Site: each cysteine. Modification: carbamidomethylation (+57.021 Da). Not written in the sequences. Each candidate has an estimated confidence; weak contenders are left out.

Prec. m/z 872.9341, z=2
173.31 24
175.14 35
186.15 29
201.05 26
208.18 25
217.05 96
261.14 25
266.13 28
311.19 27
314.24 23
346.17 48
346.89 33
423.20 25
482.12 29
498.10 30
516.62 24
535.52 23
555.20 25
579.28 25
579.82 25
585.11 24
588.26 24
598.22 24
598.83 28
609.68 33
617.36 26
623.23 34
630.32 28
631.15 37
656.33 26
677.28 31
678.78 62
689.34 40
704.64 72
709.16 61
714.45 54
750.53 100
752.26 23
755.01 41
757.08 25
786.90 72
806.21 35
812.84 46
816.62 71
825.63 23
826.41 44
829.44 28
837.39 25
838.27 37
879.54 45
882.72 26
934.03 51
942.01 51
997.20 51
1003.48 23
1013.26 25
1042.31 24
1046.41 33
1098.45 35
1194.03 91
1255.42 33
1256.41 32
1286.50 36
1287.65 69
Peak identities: b2 217.05, y3-NH3 314.24, b3 346.17, b5-H2O 498.10, y5 588.26, y6 689.34, y15(2+) or a8 829.44, y9 1003.48, y12 1286.50
First choice: SEEIGLLDAQTQEPSK, probability 90%
Modified residues: none; Chemical formula: C73H121N19O30; Precursor mass error: +0.6 ppm; Bond coverage: 6 of 15; Protein match: Uncharacterized protein (Tery_3403, Q10Z20); Species: Trichodesmium erythraeum; Residues the ladder does not order: S1-E2, G5-L7, D8-Q10, Q12-K16

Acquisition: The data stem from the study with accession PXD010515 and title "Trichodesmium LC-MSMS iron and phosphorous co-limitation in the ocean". Sample: Trichodesmium erythraeum IMS101. Recorded for this sample: strain: IMS101. Cleaved with trypsin. Instrument for these spectra: Orbitrap Fusion. Low-resolution MS/MS; allow 0.5 m/z on fragment masses.